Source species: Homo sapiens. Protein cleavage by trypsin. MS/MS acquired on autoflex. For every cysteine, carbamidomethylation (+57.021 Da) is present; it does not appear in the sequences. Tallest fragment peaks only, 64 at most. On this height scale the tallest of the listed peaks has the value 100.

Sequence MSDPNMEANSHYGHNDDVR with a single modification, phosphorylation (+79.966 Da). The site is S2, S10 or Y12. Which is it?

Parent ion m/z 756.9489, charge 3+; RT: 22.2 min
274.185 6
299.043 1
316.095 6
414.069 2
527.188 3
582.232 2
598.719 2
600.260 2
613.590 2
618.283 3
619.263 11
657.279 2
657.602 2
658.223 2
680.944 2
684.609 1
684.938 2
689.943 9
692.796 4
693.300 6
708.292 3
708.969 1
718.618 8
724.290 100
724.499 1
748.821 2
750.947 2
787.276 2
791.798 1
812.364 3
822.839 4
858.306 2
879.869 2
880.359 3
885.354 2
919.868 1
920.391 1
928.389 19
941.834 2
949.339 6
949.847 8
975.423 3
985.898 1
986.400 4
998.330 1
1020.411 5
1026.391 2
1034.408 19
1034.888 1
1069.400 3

It is S2, and not S10, that fits y12++ at 692.796, y14++ at 822.839 and y16++ at 928.389. y12++ at 692.796, y14++ at 822.839 and y16++ at 928.389 will fit S2 but will not fit Y12. Site: S2. Peptide: MS[Phospho]DPNMEANSHYGHNDDVR.

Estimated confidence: 0.99
Fragment matches: 274.185: y2, 299.043: b2, 316.095: b3-H3PO4, 414.069: b3, 527.188: b5-H3PO4, 598.719: b11-H3PO4++, 600.260: y10++, 618.283: y5, 619.263: y16+++, 657.279: y11++, 657.602: y17+++, 658.223: b6-H3PO4, 692.796: y12++, 693.300: y12++ iso1, 724.290: parent-H3PO4+++, 748.821: y13-NH3++, 750.947: parent-H2O+++, 787.276: b7-H3PO4, 812.364: y7, 822.839: y14++, 858.306: b8-H3PO4, 879.869: y15++, 919.868: y16-NH3++, 928.389: y16++, 949.339: b17-H3PO4++, 949.847: b17-H3PO4++ iso1, 975.423: y8, 985.898: y17++, 998.330: b17++, 1020.411: y18-H3PO4++, 1069.400: y18++